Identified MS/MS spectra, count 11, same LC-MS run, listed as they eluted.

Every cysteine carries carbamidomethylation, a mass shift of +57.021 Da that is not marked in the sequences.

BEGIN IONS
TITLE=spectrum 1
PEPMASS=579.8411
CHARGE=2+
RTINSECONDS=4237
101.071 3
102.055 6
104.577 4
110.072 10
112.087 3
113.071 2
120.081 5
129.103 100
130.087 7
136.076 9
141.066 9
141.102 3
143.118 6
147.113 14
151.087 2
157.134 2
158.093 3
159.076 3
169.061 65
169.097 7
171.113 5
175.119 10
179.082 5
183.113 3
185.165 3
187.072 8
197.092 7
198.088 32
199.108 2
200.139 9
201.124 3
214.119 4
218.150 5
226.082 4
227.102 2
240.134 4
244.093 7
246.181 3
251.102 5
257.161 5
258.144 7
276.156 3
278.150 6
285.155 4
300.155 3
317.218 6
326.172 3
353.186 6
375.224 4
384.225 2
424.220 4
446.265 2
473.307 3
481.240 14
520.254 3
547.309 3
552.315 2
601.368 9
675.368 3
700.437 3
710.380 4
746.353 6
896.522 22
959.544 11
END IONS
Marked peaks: y1 (147.113), y2 (276.156), y3 (375.224), y4 (446.265), y5 (547.309), y9 (959.544), b2 (200.139), b3 (257.161), y1-18 (129.103), y1-17 (130.087), y2-18 (258.144), b2-17 (183.113), b3-17 (240.134), immonium E (102.055)
Assignment: AKGIEITAVEK
Confidence in the match: 90%

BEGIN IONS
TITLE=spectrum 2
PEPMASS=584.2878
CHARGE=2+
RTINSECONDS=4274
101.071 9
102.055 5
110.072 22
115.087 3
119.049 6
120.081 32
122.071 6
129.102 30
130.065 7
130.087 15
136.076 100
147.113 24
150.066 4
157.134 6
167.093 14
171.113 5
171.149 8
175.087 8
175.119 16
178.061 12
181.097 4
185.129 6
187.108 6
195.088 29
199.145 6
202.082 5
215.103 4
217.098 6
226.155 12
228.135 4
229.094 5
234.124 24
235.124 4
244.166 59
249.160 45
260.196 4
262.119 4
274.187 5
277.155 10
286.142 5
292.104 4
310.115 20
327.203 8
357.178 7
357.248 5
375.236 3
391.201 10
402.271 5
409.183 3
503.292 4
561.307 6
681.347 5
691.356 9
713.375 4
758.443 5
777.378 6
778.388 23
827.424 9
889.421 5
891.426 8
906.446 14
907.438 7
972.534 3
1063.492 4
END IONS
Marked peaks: y1 (147.113), y2 (244.166), y5 (561.307), y8 (891.426), b2 (277.155), b3 (391.201), b7 (777.378), y1-18 (129.102), y1-17 (130.087), y2-18 (226.155), y3-64 (327.203), y8-64 (827.424), a2 (249.160), immonium E (102.055), immonium Y (136.076)
Assignment: YLNSEAVM(ox)PK
Confidence in the match: 99%
Likely also present: NFQSGMQTVR, 2+, precursor 584.28. Ions: y1 (175.119), b2 (262.119), y2 (274.187), y3 (375.236), y4 (503.292), y6 (691.356), y7 (778.388), y8 (906.446)

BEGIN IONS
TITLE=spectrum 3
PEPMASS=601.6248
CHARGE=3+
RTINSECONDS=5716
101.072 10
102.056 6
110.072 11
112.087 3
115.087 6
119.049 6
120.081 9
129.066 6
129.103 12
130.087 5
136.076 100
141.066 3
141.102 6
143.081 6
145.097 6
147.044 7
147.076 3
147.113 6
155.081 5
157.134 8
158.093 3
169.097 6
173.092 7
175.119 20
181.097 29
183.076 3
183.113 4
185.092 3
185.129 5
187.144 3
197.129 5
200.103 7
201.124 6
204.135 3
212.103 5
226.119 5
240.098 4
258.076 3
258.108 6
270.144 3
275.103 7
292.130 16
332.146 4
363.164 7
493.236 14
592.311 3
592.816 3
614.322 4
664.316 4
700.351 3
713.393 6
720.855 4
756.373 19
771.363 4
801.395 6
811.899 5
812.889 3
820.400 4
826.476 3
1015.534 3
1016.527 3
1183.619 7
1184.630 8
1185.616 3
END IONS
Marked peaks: y1 (175.119), y7^2+ (493.236), y10^2+ (664.316), y11^2+ (720.855), y12^2+ (756.373), y13^2+ (820.400), b2 (292.130), b3 (363.164), y1-17 (158.093), b2-17 (275.103), int. AI-28 (157.134), int. AI (185.129), int. QA (200.103), immonium Q (101.072), immonium E (102.056), immonium H (110.072), immonium R-17 (112.087), immonium Y (136.076)
Assignment: YQAILNDIRDCHER
Confidence in the match: 90%

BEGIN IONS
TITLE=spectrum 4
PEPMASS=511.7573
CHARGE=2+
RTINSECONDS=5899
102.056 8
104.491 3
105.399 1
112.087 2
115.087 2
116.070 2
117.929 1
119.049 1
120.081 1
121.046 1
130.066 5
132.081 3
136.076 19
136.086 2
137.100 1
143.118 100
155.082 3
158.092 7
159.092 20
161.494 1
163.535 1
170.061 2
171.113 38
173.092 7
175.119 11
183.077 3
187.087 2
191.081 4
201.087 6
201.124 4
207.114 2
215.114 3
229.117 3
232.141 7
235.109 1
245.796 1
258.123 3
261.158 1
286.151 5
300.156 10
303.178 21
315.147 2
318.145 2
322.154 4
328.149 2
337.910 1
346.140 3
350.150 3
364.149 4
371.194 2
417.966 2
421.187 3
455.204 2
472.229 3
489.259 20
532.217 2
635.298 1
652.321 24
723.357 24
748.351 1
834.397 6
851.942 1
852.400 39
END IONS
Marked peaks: y1 (175.119), y2 (232.141), y3 (303.178), y4 (489.259), y5 (652.321), y6 (723.357), y7 (852.400), b2 (171.113), b3 (300.156), b4 (371.194), y1-17 (158.092), y2-17 (215.114), y3-17 (286.151), y4-17 (472.229), y5-17 (635.298), y7-18 (834.397), a2 (143.118), int. EA-28 (173.092), int. EA-18 (183.077), int. EA (201.087), int. VE-28 (201.124), int. AY-28 (207.114), int. VE (229.117), int. AY (235.109), int. WA (258.123), int. WAG (315.147), int. YW-28 (322.154), int. EAY-18 (346.140), int. YW (350.150), int. EAY (364.149), int. AYW (421.187), immonium E (102.056), immonium R-17 (112.087), immonium Y (136.076), immonium W (159.092)
Assignment: AVEAYWAGR
Confidence in the match: 99%

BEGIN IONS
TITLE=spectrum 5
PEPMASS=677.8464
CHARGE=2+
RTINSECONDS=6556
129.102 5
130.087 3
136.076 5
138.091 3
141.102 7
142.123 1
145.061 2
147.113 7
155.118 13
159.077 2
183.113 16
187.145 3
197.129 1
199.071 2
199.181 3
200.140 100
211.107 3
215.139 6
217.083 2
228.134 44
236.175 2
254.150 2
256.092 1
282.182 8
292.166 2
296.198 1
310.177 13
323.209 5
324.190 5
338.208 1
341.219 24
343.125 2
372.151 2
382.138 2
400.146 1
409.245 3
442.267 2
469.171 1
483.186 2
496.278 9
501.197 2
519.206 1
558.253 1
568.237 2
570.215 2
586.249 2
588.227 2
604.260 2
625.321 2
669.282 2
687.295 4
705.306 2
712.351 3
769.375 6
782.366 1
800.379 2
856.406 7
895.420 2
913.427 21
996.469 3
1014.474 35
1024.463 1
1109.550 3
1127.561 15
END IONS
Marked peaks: y1 (147.113), y2 (310.177), y3 (409.245), y4 (496.278), y5 (625.321), y6 (712.351), y7 (769.375), y8 (856.406), y9 (913.427), y10 (1014.474), y11 (1127.561), b2 (228.134), b3 (341.219), b4 (442.267), y1-18 (129.102), y1-17 (130.087), y2-18 (292.166), y9-18 (895.420), y10-18 (996.469), y11-18 (1109.550), b2-17 (211.107), b3-18 (323.209), b3-17 (324.190), a2 (200.140), int. GS (145.061), int. TG (159.077), int. LT-28 (187.145), int. LT-18 (197.129), int. SE-18 (199.071), int. LT (215.139), int. SE (217.083), immonium Y (136.076)
Assignment: NLLTGSGSESVYK
Confidence in the match: 99%

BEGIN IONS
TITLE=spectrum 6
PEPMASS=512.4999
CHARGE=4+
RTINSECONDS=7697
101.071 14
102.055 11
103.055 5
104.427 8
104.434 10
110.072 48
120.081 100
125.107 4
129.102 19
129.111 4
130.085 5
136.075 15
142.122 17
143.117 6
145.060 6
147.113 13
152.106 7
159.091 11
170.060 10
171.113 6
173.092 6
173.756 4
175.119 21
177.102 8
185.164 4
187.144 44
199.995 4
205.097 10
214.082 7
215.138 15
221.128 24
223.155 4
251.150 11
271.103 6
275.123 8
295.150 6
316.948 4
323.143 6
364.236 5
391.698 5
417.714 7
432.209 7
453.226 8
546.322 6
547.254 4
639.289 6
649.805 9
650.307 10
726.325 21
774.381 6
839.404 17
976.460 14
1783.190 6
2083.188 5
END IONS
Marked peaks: y1 (175.119), y3 (453.226), y5 (639.289), y6 (726.325), y7 (839.404), y8 (976.460), y12^2+ (649.805), b2 (215.138), b7 (650.307), a2 (187.144), int. GS (145.060), int. FG-28 (177.102), int. FG (205.097), int. HL-28 (223.155), int. HL (251.150), int. HH (275.123), int. GGAH (323.143), immonium E (102.055), immonium H (110.072), immonium F (120.081)
Assignment: LTFGSSGVGGAHHLSGEMFR
Confidence in the match: 90%

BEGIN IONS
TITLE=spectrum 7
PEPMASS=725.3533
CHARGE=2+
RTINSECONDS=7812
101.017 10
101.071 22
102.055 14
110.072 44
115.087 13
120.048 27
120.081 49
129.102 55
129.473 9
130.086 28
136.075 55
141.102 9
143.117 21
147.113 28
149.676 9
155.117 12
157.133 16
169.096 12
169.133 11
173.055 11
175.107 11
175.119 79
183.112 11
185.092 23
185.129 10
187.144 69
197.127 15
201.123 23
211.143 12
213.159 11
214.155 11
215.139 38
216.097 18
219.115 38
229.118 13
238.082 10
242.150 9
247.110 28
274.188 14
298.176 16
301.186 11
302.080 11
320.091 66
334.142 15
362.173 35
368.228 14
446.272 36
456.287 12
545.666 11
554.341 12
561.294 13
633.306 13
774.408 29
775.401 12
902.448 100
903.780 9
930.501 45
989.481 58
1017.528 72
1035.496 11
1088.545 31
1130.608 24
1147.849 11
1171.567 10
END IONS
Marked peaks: y1 (175.119), y2 (274.188), y4 (446.272), y5 (561.294), y7 (774.408), y9 (930.501), y10 (1017.528), y11 (1130.608), b2 (173.055), b3 (320.091), b3-18 (302.080)
Assignment: DGM(ox)LSGVNVDATVR
Confidence in the match: 99%

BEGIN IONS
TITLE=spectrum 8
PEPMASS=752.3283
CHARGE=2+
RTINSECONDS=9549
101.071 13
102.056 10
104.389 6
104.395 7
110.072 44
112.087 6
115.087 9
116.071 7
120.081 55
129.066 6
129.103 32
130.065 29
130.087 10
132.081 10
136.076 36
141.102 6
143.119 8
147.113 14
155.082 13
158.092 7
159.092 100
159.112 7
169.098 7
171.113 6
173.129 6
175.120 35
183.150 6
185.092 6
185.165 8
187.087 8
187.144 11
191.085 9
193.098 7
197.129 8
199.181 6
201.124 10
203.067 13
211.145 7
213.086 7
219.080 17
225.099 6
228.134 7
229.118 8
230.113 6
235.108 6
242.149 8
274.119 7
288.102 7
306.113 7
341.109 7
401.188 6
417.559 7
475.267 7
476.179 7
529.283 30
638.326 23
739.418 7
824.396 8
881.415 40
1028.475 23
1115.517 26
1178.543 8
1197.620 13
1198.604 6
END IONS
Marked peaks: y1 (175.120), y4 (475.267), y5 (638.326), y7 (824.396), y8 (881.415), y9 (1028.475), y10 (1115.517), b2 (203.067), b4 (476.179), y1-17 (158.092), int. GA-28 (101.071), int. GA (129.066), int. SF (235.108), int. WS (274.119), immonium R-17 (112.087), immonium F (120.081), immonium Y (136.076), immonium W (159.092)
Assignment: SDWSFGADYSVNR
Confidence in the match: 99%

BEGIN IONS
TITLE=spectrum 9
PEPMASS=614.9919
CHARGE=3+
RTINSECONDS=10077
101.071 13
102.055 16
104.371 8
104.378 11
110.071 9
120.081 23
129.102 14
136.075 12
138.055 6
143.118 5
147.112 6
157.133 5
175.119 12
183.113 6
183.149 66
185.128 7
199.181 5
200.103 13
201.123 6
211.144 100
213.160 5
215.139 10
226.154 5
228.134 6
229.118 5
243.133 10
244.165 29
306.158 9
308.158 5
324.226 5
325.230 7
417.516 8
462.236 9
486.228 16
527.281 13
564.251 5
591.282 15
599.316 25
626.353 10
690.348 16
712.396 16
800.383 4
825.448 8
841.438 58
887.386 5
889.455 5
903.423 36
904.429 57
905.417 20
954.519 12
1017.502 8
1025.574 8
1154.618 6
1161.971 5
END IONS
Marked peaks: y1 (147.112), y2 (244.165), y4 (462.236), y5 (591.282), y6 (690.348), b4 (486.228), b5 (599.316), b6 (712.396), b7 (841.438), b8 (954.519), y1-18 (129.102), y2-18 (226.154), y5-64 (527.281), y6-64 (626.353), y8-64 (825.448), b2-17^2+ (120.081), immonium Q (101.071), immonium E (102.055)
Assignment: VRDDLIELAQVEAM(ox)PK
Confidence in the match: 99%

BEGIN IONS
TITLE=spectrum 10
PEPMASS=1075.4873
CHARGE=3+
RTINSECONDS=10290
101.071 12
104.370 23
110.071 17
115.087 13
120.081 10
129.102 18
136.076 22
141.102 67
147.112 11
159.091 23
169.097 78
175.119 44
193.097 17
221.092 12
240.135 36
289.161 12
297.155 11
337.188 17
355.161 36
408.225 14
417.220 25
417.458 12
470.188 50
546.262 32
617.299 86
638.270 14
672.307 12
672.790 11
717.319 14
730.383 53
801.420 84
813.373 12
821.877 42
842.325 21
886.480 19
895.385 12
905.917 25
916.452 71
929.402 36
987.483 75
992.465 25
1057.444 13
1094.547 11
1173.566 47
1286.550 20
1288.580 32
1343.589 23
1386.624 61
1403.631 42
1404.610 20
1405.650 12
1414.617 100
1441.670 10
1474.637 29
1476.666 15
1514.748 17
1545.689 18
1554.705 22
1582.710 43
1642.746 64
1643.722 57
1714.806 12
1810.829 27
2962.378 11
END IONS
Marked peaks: y1 (175.119), y2 (289.161), y3 (417.220), y4 (546.262), y5 (617.299), y6 (730.383), y7 (801.420), y8 (916.452), y9 (987.483), y10 (1173.566), y11 (1288.580), y12 (1403.631), y13 (1474.637), y14 (1545.689), y15 (1642.746), y15^2+ (821.877), y17 (1810.829), y17^2+ (905.917), b6 (717.319), b8 (929.402), b9 (1057.444), b12 (1286.550), b13 (1343.589), b14 (1414.617), b16 (1582.710), b28^2+ (1404.610), y15-17^2+ (813.373), a14 (1386.624), a16 (1554.705), int. AP-28 (141.102), int. AP (169.097), int. APA (240.135), int. AGAP (297.155), int. APAP (337.188), int. PAAD (355.161), int. PAPAA (408.225), int. PAADD (470.188), immonium Q (101.071), immonium W (159.091)
Assignment: TDTNERPDQTGAGAPAPAADDWADALAEQNR
Confidence in the match: 99%

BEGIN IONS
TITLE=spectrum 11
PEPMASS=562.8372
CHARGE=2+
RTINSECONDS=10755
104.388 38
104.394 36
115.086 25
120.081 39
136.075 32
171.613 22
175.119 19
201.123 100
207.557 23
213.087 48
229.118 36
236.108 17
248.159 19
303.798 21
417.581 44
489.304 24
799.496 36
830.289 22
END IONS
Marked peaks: y1 (175.119), y7 (799.496), b2 (229.118), a2 (201.123)
Assignment: IDPDLVIIAR
Confidence in the match: 90%

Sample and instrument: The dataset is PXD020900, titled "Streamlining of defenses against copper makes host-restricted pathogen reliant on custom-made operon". The material is from Bordetella bronchiseptica. Recorded for this sample: material: cells; medium: Stainer-Scholte medium. Digestion of the proteins employed trypsin. The instrument was Q Exactive.